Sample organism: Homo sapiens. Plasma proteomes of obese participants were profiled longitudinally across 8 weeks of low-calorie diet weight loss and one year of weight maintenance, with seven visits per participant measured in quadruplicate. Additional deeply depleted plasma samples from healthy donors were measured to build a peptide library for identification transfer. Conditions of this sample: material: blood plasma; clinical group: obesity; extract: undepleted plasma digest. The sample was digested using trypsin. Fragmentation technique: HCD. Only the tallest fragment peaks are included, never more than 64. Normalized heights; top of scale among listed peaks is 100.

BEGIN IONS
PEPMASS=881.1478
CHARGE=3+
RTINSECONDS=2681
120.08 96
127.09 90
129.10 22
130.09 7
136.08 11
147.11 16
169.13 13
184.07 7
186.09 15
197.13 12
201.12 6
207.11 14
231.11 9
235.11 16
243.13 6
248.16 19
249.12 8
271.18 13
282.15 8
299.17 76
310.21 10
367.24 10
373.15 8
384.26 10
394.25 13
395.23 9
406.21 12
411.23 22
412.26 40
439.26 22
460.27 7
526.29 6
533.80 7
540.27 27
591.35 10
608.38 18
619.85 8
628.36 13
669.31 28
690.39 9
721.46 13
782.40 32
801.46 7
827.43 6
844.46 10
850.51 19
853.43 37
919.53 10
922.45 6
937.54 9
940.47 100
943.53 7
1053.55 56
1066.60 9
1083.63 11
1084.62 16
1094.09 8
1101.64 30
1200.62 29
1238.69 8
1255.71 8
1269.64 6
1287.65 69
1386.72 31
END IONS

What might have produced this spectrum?
QGLLPVLESFK(carb)VSFLSALEEYTK 99%

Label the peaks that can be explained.
147.11 (y1+ +K), 248.16 (y2+ +T), 411.23 (y3+ +Y), 540.27 (y4+ +E), 669.31 (y5+ +E), 782.40 (y6+ +L), 853.43 (y7+ +A), 940.47 (y8+ +S), 1053.55 (y9+ +L), 1200.62 (y10+ +F), 1287.65 (y11+ +S), 1386.72 (y12+ +V), 186.09 (b2+ +QG), 299.17 (b3+ +L), 412.26 (b4+ +L), 608.38 (b6+ +PV), 721.46 (b7+ +L), 850.51 (b8+ +E), 937.54 (b9+ +S), 1084.62 (b10+ +F), 1255.71 (b11+ +K(carb)), 628.36 (b11++), 129.10 (y1-H2O+), 130.09 (y1-NH3+), 922.45 (y8-H2O+), 1269.64 (y11-H2O+), 282.15 (b3-NH3+), 394.25 (b4-H2O+), 395.23 (b4-NH3+), 591.35 (b6-NH3+), 919.53 (b9-H2O+), 1066.60 (b10-H2O+), 1238.69 (b11-NH3+), 619.85 (b11-NH3++), 271.18 (a3+), 384.26 (a4+), 169.13 (int(PV-CO)), 197.13 (int(PV)), 201.12 (int(LS)), 207.11 (int(SF-CO)), 235.11 (int(SF)), 243.13 (int(LE)), 310.21 (int(LPV)), 406.21 (int(SFK(carb))), 439.26 (int(PVLE)), 526.29 (int(PVLES)), 120.08 (imm F), 136.08 (imm Y)

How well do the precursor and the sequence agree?
The error is +6.2 ppm, given a calculated m/z of 881.1423.

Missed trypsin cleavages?
Missed sites: 0.

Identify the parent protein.
Apolipoprotein A-I (APOA1, P02647), residues 240 to 262.